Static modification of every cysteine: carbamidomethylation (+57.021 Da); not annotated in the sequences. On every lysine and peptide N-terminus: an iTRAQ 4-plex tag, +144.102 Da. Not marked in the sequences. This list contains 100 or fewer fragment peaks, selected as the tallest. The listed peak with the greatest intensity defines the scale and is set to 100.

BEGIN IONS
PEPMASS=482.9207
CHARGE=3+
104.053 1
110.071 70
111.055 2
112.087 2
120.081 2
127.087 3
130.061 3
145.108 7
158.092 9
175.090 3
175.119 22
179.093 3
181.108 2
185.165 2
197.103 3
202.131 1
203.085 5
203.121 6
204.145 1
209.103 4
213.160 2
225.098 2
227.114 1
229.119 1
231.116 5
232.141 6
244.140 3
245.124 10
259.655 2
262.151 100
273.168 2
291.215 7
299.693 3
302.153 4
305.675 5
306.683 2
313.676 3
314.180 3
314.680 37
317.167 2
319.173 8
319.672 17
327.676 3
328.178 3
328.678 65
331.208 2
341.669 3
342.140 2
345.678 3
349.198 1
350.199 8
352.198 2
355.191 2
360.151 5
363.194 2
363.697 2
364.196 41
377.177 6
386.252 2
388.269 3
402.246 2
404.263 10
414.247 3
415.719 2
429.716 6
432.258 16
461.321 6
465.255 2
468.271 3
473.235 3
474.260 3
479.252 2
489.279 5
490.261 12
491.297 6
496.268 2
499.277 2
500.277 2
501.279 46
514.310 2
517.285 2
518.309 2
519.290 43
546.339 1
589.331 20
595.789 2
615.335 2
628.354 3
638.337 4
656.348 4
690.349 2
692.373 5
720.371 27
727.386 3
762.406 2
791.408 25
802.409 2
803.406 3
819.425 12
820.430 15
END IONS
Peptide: SSLSHAMVIDSR
Assignment confidence: very strong
Calculated monoisotopic mass: 1445.7418 Da; Mass error: -1.1 ppm; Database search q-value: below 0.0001; From protein: Sorting and assembly machinery component 50 homolog (Samm50, Q8BGH2); Observed mass: 1445.740 Da; Residues the ladder does not order: none
Annotated peaks:
* 262.151 = y2
* 110.071 = Imm-H
* 328.678 = b5²⁺
* 501.279 = b4-H2O
* 519.290 = b4
* 364.196 = b6²⁺
* 720.371 = y6
* 791.408 = y7
* 175.119 = y1
* 589.331 = y5
* 319.672 = b5-H2O²⁺
* 432.258 = b3
* 490.261 = y4
* 404.263 = a3
* 245.124 = y2-NH3
* 158.092 = y1-NH3
* 319.173 = b2
* 145.108 = intact tag
* 429.716 = b7²⁺
* 377.177 = y3
* 491.297 = a4
* 232.141 = b1
* 203.121 = internal MV-CO
* 203.085 = internal AM
* 231.116 = internal MV
* 360.151 = y3-NH3
* 302.153 = internal AMV
* 656.348 = b5
* 209.103 = internal HA
* 638.337 = b5-H2O
* 175.090 = internal AM-CO
* 628.354 = a5
* 414.247 = b3-H2O
* 473.235 = y4-NH3
* 727.386 = b6
* 197.103 = internal SH-CO
* 244.140 = y2-H2O
* 181.108 = internal HA-CO
* 185.165 = internal VI-CO
* 112.087 = Imm-R-NH3
* 479.252 = b8²⁺
* 225.098 = internal SH
* 213.160 = internal VI
* 355.191 = b6-H2O²⁺
* 229.119 = internal ID
* 104.053 = Imm-M
* 204.145 = a1

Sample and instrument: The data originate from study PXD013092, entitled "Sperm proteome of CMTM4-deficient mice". The specimen is from Mus musculus. Experimental condition: material: sperm; itraq mix: Cmtm4 knockout and wild type. Protein cleavage by trypsin. Recorded on Q Exactive.